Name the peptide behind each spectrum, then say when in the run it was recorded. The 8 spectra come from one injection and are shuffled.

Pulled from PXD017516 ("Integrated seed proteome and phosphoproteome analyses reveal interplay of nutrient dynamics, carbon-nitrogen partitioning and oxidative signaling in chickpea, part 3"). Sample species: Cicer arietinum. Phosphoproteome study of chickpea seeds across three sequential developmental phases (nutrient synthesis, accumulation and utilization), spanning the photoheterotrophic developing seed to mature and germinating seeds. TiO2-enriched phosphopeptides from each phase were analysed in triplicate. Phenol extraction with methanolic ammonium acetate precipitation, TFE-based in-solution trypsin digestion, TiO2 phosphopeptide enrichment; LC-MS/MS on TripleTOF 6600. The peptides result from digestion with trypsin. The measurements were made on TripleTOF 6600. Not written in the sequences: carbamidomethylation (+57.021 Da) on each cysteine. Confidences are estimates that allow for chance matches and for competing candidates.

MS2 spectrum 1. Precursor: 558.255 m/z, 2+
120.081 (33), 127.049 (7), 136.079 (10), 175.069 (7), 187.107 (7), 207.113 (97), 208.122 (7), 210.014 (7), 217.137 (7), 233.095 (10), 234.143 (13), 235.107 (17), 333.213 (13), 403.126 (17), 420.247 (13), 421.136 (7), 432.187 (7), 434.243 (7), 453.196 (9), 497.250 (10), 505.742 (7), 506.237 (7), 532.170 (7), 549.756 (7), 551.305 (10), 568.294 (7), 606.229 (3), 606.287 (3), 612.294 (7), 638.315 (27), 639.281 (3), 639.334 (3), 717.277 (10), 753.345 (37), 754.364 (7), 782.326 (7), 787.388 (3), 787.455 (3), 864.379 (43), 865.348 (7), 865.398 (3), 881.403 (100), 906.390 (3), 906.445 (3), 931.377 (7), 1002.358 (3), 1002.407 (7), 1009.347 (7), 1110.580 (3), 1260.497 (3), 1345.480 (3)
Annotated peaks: 234.143 (y2), 333.213 (y3), 420.247 (y4), 638.315 (y6), 753.345 (y7), 881.403 (y8), 235.107 (b2), 864.379 (y8-NH3), 865.348 (b8-NH3), 207.113 (a2), 187.107 (internal SV), 421.136 (internal DSMS), 120.081 (Imm-F)
ID: SFQDSMSVSK [0.99]
Recorded at 21.1 min

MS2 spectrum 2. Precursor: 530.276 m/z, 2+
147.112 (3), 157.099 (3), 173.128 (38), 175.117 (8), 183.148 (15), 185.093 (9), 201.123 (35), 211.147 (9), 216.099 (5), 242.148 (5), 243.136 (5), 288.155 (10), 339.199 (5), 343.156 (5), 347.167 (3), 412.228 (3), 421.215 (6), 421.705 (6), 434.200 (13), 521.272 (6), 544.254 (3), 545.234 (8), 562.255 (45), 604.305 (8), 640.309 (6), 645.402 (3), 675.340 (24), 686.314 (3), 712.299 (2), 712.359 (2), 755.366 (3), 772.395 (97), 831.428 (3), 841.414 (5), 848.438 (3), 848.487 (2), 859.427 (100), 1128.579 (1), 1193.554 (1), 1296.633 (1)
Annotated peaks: 175.117 (y1), 347.167 (y3), 434.200 (y4), 562.255 (y5), 675.340 (y6), 772.395 (y7), 859.427 (y8), 201.123 (b2), 288.155 (b3), 545.234 (y5-NH3), 755.366 (y7-NH3), 841.414 (y8-H2O), 421.215 (y8-H2O(2+)), 421.705 (y8-NH3(2+)), 173.128 (a2), 521.272 (prec-H2O(2+)), 185.093 (internal SP), 216.099 (internal QS), 242.148 (internal IQ), 339.199 (internal PIQ)
ID: SLSPIQSGDR [0.99]
Recorded at 19.8 min

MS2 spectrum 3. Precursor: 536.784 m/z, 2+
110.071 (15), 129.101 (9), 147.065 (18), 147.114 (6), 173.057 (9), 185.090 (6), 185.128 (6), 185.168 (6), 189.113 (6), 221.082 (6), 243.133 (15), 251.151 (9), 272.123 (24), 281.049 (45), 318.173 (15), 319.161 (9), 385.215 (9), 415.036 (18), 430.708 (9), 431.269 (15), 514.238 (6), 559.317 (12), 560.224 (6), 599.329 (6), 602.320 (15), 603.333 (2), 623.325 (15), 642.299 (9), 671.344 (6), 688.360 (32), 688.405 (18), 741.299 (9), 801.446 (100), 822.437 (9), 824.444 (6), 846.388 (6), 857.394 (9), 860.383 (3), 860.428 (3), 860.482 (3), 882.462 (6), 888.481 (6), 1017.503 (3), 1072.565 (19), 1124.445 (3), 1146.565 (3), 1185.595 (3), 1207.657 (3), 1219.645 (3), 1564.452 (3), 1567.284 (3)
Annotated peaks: 147.114 (y1), 318.173 (y3), 431.269 (y4), 559.317 (y5), 688.360 (y6), 801.446 (y7), 173.057 (b2), 272.123 (b3), 385.215 (b4), 642.299 (b6), 129.101 (y1-H2O), 671.344 (y6-NH3), 1072.565 (prec), 243.133 (internal LE)
ID: DGVLEQINGK [0.99]
Recorded at 24.2 min

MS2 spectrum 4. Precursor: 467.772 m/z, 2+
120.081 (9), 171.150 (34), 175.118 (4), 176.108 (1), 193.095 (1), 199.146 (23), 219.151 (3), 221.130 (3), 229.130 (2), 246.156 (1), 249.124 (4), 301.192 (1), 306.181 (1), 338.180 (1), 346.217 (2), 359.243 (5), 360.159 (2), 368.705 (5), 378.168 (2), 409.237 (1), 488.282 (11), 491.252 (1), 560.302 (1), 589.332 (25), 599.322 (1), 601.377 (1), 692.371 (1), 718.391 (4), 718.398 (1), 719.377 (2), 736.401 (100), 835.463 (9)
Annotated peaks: 175.118 (y1), 246.156 (y2), 359.243 (y3), 488.282 (y4), 589.332 (y5), 736.401 (y6), 368.705 (y6(2+)), 835.463 (y7), 199.146 (b2), 346.217 (b3), 229.130 (y2-NH3), 718.391 (y6-H2O), 719.377 (y6-NH3), 409.237 (y7-H2O(2+)), 171.150 (a2), 221.130 (internal FT-CO), 249.124 (internal FT), 360.159 (internal FTE-H2O), 378.168 (internal FTE), 491.252 (internal FTEI), 120.081 (Imm-F)
ID: VVFTEIAR [0.99]
Recorded at 25.5 min

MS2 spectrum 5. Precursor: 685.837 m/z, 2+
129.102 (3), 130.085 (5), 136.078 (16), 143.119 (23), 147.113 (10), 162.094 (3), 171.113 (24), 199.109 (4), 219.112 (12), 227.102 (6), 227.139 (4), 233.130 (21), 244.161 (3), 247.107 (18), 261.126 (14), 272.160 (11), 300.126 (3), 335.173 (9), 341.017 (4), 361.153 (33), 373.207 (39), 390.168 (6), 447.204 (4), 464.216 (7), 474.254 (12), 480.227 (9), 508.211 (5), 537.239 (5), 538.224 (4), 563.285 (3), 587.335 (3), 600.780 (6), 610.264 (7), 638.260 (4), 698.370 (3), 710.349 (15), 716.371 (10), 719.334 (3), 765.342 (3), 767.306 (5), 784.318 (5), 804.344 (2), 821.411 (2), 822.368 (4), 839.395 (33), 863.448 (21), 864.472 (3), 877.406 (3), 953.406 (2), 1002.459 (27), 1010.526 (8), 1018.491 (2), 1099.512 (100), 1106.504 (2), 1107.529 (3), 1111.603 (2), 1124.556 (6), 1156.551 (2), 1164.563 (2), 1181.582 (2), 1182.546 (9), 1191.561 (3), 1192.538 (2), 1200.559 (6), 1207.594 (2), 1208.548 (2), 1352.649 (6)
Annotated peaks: 147.113 (y1), 335.173 (y3), 464.216 (y4), 563.285 (y5), 710.349 (y6), 839.395 (y7), 1002.459 (y8), 1099.512 (y9), 1200.559 (y10), 600.780 (y10(2+)), 171.113 (b2), 272.160 (b3), 129.102 (y1-H2O), 130.085 (y1-NH3), 261.126 (y2-NH3), 822.368 (y7-NH3), 1182.546 (y10-H2O), 1018.491 (b9-H2O), 143.119 (a2), 199.109 (internal TP), 390.168 (internal PYE), 765.342 (internal PYEFVE), 136.078 (Imm-Y)
ID: GLTPYEFVEGMK [0.99]
Recorded at 34.0 min

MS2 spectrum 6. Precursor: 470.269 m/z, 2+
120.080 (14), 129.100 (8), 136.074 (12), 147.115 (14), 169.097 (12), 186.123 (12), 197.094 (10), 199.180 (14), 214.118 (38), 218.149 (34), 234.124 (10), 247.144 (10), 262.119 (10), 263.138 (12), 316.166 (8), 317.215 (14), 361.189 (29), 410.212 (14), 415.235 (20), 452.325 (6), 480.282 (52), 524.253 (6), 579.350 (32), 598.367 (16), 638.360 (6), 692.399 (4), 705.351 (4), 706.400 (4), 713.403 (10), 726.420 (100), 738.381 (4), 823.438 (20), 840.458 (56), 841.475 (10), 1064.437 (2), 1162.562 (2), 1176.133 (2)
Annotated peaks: 147.115 (y1), 218.149 (y2), 317.215 (y3), 480.282 (y4), 579.350 (y5), 726.420 (y6), 840.458 (y7), 214.118 (b2), 361.189 (b3), 823.438 (y7-NH3), 197.094 (b2-NH3), 705.351 (b6-NH3), 186.123 (a2), 234.124 (internal NF-CO), 247.144 (internal FV), 262.119 (internal NF), 263.138 (internal VY), 524.253 (internal NFVY), 120.080 (Imm-F), 136.074 (Imm-Y)
ID: VNFVYVAK [0.99]
Recorded at 25.3 min

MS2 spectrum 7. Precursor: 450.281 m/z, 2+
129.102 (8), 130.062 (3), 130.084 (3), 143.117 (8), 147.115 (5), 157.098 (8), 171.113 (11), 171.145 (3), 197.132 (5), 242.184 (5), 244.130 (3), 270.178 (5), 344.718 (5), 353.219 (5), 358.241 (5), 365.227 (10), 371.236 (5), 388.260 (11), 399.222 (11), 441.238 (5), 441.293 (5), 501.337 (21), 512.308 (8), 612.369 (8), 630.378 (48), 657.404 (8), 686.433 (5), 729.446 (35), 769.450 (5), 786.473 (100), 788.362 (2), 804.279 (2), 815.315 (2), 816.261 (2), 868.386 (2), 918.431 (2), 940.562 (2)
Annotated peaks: 147.115 (y1), 388.260 (y3), 501.337 (y4), 630.378 (y5), 729.446 (y6), 365.227 (y6(2+)), 786.473 (y7), 171.113 (b2), 270.178 (b3), 399.222 (b4), 512.308 (b5), 129.102 (y1-H2O), 130.084 (y1-NH3), 612.369 (y5-H2O), 769.450 (y7-NH3), 143.117 (a2), 242.184 (a3), 157.098 (internal GV)
ID: LGVELLQK [0.99]
Recorded at 26.9 min

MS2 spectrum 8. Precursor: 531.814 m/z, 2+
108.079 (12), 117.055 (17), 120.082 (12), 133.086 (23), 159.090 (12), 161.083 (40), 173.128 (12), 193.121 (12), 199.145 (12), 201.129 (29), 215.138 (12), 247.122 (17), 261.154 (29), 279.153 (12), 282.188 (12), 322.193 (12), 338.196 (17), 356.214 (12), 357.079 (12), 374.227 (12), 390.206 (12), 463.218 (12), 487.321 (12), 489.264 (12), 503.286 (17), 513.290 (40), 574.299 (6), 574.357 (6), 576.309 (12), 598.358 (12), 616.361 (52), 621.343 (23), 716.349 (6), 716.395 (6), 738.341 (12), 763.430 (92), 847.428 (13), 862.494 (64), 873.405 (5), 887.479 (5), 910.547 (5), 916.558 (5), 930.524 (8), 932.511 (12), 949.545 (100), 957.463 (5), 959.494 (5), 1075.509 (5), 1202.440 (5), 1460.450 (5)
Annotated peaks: 261.154 (y2), 487.321 (y4), 616.361 (y5), 763.430 (y6), 862.494 (y7), 598.358 (y5-H2O), 932.511 (y8-NH3), 173.128 (a2), 356.214 (internal ELL), 463.218 (internal SVFE), 489.264 (internal VFEL), 503.286 (internal FELL), 120.082 (Imm-F)
ID: ISVFELLNK [0.99]
Recorded at 35.6 min